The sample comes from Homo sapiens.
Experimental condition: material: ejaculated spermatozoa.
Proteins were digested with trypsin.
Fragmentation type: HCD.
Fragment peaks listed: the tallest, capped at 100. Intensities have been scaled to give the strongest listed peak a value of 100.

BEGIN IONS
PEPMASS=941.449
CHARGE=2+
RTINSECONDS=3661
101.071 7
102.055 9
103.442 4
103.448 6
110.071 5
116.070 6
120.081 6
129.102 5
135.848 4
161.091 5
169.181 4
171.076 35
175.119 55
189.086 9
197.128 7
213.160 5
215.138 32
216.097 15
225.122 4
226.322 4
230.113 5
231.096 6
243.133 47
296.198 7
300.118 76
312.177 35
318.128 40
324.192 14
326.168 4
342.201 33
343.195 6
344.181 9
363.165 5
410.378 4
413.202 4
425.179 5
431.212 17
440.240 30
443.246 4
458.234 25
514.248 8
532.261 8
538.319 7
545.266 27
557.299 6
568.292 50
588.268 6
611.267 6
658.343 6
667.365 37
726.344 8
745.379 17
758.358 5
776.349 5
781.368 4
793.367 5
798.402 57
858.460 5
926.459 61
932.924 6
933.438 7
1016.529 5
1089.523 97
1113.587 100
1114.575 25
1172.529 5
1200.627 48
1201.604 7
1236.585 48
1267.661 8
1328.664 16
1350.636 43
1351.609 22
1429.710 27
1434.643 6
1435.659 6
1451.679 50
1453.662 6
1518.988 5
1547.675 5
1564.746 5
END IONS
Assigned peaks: Q immonium = 101.071, E immonium = 102.055, H immonium = 110.071, F immonium = 120.081, a(2) = 161.091, b(2)-H2O = 171.076, y(1) = 175.119, b(2) = 189.086, int. LT-H2O = 197.128, int. LT = 215.138, int. TN = 216.097, int. EL-H2O = 225.122, int. TE = 231.096, int. EL = 243.133, b(3)-H2O = 300.118, y(2) = 312.177, b(3) = 318.128, int. TEL-H2O = 326.168, int. TEL = 344.181, int. TNF = 363.165, b(4)-H2O = 413.202, int. NFY = 425.179, b(4) = 431.212, y(3) = 440.240, b(5)-H2O = 514.248, b(5) = 532.261, y(8)++ = 545.266, y(4) = 568.292, y(5) = 667.365, y(11)++ = 726.344, b(7)-NH3 = 776.349, y(6)-NH3 = 781.368, b(7) = 793.367, y(6) = 798.402, y(7) = 926.459, prec-NH3++ = 932.924, y(8) = 1089.523, y(9) = 1236.585, y(10) = 1350.636, y(11)-NH3 = 1434.643, y(11) = 1451.679, y(12) = 1564.746
Rank 1: STELTNFYQMVQQHR (firm, 99%)
PTMs: none | Matched intensity: 67% | Cleavages seen: 13 of 14 | Protein: Ciliary microtubule inner protein 2C (CIMIP2C, A6NJV1) | Organism: Homo sapiens | Residues whose order the peaks leave open: S1-T2